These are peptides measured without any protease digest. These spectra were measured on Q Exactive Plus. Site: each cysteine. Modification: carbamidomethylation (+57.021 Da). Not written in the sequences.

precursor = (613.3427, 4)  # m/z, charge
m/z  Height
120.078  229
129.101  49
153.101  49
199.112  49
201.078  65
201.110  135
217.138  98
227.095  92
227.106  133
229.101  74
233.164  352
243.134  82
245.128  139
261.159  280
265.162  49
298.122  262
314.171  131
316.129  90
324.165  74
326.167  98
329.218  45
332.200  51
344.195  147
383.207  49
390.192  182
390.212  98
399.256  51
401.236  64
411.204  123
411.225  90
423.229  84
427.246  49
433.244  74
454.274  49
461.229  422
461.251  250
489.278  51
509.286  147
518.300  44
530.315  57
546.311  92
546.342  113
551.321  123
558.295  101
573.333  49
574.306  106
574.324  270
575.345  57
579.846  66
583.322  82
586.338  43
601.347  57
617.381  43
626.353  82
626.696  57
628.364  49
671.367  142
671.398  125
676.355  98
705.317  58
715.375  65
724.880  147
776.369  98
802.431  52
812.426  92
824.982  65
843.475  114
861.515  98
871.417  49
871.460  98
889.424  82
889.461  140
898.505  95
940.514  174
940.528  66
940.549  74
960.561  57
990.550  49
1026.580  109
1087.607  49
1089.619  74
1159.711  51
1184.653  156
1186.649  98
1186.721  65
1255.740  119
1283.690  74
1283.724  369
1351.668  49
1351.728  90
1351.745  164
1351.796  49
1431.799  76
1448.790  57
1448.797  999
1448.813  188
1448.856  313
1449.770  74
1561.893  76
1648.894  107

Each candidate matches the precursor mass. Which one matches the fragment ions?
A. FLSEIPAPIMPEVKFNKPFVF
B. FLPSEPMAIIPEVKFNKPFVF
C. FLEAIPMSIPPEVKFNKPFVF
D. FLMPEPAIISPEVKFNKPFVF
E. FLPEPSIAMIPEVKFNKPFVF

C
A count of matched b and y ions gives 7 for A, 12 for B, 19 for C, 8 for D and 8 for E.

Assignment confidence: 0.99
Marked peaks: 265.162: y2 | 509.286: y4 | 898.505: y7 | 1026.580: y8 | 1351.745: y11 | 676.355: y11^2 | 1448.797: y12 | 724.880: y12^2 | 1561.893: y13 | 1648.894: y14 | 824.982: y14^2 | 626.353: y16^3 | 261.159: b2 | 390.212: b3 | 461.229: b4 | 574.324: b5 | 671.367: b6 | 802.431: b7 | 889.461: b8 | 1431.799: y12-17 | 871.417: b8-18 | 233.164: a2 | 433.244: a4 | 298.122: internal-PMS-18 | 314.171: internal-LEA | 316.129: internal-PMS | 326.167: internal-PEV | 344.195: internal-PFV | 411.225: internal-EAIP | 423.229: internal-PPEV | 454.274: internal-PEVK | 489.278: internal-VKFN | 551.321: internal-PPEVK | 715.375: internal-PEVKFN | 120.078: Imm-F | 626.696: y16^3 M+1